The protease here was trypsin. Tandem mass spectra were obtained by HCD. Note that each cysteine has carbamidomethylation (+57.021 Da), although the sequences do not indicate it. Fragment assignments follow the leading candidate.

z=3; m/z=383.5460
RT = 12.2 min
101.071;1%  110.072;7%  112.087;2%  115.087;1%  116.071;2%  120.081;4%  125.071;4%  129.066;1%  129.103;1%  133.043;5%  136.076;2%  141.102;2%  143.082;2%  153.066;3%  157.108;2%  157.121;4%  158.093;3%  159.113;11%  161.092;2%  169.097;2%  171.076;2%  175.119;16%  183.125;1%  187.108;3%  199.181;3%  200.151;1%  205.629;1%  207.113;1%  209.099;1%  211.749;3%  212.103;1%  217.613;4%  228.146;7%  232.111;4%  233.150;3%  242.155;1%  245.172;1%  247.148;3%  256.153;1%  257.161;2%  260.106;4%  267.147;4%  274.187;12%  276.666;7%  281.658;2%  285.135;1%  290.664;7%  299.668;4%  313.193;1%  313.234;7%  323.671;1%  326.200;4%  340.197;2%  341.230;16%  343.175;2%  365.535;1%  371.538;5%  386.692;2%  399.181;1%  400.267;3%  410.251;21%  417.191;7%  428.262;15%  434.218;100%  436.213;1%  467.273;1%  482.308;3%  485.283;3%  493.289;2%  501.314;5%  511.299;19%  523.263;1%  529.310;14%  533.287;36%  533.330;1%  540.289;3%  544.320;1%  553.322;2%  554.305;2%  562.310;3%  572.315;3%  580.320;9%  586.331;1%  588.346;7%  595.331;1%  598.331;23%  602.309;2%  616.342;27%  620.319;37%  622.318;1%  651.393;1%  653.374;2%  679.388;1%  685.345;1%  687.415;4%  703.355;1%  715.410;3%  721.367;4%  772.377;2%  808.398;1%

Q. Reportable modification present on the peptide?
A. No modifications to list.

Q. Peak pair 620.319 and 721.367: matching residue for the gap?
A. The spacing comes out at 101.048. That corresponds to threonine (T), residue mass 101.048.

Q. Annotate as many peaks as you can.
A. {"175.119": "y1", "274.187": "y2", "434.218": "y3", "217.613": "y3^2", "533.287": "y4", "267.147": "y4^2", "620.319": "y5", "721.367": "y6", "808.398": "y7", "228.146": "b2", "341.230": "b3", "428.262": "b4", "529.310": "b5", "616.342": "b6", "715.410": "b7", "157.108": "y1-18", "158.093": "y1-17", "257.161": "y2-17", "417.191": "y3-17", "209.099": "y3-17^2", "602.309": "y5-18", "703.355": "y6-18", "410.251": "b4-18", "205.629": "b4-18^2", "511.299": "b5-18", "256.153": "b5-18^2", "598.331": "b6-18", "299.668": "b6-18^2", "200.151": "a2", "313.234": "a3", "400.267": "a4", "501.314": "a5", "588.346": "a6", "687.415": "a7", "159.113": "internal-SV-28", "169.097": "internal-SV-18", "187.108": "internal-SV", "232.111": "internal-VC-28", "260.106": "internal-VC", "112.087": "imm R-17", "133.043": "imm C(cam)"}

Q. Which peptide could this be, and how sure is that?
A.
  RAISTSVCVR 99%

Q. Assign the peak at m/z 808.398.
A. At m/z 808.398: y7, corresponding to the last 7 residues (STSVCVR), charge 1+.

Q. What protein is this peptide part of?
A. Cytochrome c oxidase subunit 4 isoform 1, mitochondrial (COX4I1, P13073), residues 13 to 22.

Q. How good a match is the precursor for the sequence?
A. The error is +2.6 ppm relative to the theoretical m/z of 383.5450.

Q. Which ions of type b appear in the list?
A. b2, b3, b4, b5, b6 and b7.